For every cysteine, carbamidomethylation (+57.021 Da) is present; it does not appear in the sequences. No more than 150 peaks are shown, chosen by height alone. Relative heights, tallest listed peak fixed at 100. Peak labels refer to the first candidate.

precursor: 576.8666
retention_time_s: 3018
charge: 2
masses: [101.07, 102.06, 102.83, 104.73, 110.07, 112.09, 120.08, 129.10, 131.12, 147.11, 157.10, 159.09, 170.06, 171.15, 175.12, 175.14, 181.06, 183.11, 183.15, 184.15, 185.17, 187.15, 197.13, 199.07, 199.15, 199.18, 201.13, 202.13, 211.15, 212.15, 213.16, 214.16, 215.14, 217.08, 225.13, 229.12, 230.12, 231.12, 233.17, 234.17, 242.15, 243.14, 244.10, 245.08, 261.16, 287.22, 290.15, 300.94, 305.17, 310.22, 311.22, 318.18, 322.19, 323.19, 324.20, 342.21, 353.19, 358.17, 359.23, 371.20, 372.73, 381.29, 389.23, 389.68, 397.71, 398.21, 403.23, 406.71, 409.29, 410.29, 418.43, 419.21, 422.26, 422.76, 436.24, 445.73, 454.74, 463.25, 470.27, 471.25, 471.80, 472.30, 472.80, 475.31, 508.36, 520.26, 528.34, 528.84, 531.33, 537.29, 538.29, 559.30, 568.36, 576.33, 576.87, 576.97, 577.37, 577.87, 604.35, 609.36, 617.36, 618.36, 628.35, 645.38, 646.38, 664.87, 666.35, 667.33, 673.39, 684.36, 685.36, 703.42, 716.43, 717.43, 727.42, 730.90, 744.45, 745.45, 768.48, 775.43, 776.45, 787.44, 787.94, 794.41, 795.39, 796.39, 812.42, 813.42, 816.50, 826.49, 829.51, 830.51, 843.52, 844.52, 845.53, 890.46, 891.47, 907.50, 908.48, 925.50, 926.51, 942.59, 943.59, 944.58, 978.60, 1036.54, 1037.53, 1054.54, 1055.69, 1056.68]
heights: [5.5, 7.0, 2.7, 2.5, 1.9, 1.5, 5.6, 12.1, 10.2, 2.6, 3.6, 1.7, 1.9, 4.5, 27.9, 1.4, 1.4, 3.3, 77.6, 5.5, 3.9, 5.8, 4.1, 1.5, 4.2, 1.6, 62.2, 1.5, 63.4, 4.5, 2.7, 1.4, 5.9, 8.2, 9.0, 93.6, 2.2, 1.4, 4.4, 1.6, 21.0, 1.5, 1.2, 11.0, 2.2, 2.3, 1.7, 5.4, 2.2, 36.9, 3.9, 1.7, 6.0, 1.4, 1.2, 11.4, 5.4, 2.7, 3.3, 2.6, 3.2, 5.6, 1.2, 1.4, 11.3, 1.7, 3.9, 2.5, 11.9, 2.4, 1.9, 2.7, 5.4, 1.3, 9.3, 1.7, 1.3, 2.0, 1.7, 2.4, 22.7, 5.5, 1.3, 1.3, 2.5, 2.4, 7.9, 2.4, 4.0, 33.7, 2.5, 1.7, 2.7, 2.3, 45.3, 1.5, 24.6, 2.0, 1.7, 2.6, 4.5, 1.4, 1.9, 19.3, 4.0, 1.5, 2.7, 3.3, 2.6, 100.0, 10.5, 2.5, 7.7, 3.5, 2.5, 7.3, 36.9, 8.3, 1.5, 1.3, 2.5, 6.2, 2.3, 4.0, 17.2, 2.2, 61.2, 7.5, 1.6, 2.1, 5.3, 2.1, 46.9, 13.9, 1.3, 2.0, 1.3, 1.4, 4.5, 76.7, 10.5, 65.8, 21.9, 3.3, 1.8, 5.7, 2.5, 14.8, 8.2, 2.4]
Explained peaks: {"175.12": "y1", "290.15": "y2", "403.23": "y3", "531.33": "y4", "645.38": "y5", "323.19": "y5 2+", "744.45": "y6", "372.73": "y6 2+", "843.52": "y7", "422.26": "y7 2+", "942.59": "y8", "471.80": "y8 2+", "528.34": "y9 2+", "211.15": "b2", "310.22": "b3", "409.29": "b4", "508.36": "b5", "978.60": "b9", "628.35": "y5-NH3", "727.42": "y6-NH3", "826.49": "y7-NH3", "183.15": "a2", "381.29": "a4", "568.36": "precursor-NH3 2+", "576.87": "precursor 2+", "112.09": "imm R-NH3", "184.15": "a2 13C", "212.15": "b2 13C", "311.22": "b3 13C", "410.29": "b4 13C", "422.76": "y7 2+ 13C", "472.30": "y8 2+ 13C", "472.80": "y8 2+ 13C2", "528.84": "y9 2+ 13C", "577.37": "precursor 2+ 13C", "577.87": "precursor 2+ 13C2", "646.38": "y5 13C", "745.45": "y6 13C", "844.52": "y7 13C", "845.53": "y7 13C2", "943.59": "y8 13C", "944.58": "y8 13C2"}
Possible sequences:
1. PIVVVNKIDR - 0.99
Mods: none
Error: +13.9 ppm
Explained intensity: 42%
Cleavages seen: 9 of 9
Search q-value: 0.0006
Peptide ends: one end was not made by the enzyme
Order not fixed by the main ion series: none

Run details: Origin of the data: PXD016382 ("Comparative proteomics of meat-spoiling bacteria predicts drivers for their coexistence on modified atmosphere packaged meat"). Experimental condition: material: bacterial cells; medium: meat simulation medium; time: exponential growth phase. Peptides were generated by digestion with trypsin. Spectra were recorded on Q Exactive HF-X using HCD fragmentation.